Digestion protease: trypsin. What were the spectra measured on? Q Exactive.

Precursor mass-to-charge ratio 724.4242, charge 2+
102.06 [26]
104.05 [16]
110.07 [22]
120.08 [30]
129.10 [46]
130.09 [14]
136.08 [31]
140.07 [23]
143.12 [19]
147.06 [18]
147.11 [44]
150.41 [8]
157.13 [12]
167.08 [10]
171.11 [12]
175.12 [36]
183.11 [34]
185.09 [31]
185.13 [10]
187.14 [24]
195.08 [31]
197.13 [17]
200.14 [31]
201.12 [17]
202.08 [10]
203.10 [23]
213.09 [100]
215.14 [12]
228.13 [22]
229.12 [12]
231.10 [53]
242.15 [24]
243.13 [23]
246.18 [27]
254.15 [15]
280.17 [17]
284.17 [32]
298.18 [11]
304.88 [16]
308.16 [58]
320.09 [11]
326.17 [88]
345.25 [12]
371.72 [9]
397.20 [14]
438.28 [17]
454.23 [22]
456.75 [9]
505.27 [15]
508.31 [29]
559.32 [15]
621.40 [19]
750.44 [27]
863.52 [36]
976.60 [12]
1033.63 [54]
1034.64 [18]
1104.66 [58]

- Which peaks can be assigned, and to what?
  147.11 -> y(1) +K, 246.18 -> y(2) +V, 345.25 -> y(3) +V, 508.31 -> y(4) +Y, 621.40 -> y(5) +L, 750.44 -> y(6) +E, 863.52 -> y(7) +L, 976.60 -> y(8) +L, 1033.63 -> y(9) +G, 1104.66 -> y(10) +A, 231.10 -> b(2) +ET, 129.10 -> y(1)-H2O, 130.09 -> y(1)-NH3, 213.09 -> b(2)-H2O, 326.17 -> b(3)-H2O, 397.20 -> b(4)-H2O, 454.23 -> b(5)-H2O, 102.06 -> a(1), 203.10 -> a(2), 143.12 -> internal GL-CO, 157.13 -> internal IA-CO, 171.11 -> internal GL, 185.13 -> internal IA, 187.14 -> internal TI-CO, 197.13 -> internal TI-H2O, 215.14 -> internal TI, 242.15 -> internal IAG, 243.13 -> internal LE, 136.08 -> immonium Y

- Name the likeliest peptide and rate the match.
    ETIAGLLELYVVK, 99%

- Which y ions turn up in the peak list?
  y1, y2, y3, y4, y5, y6, y7, y8, y9 and y10.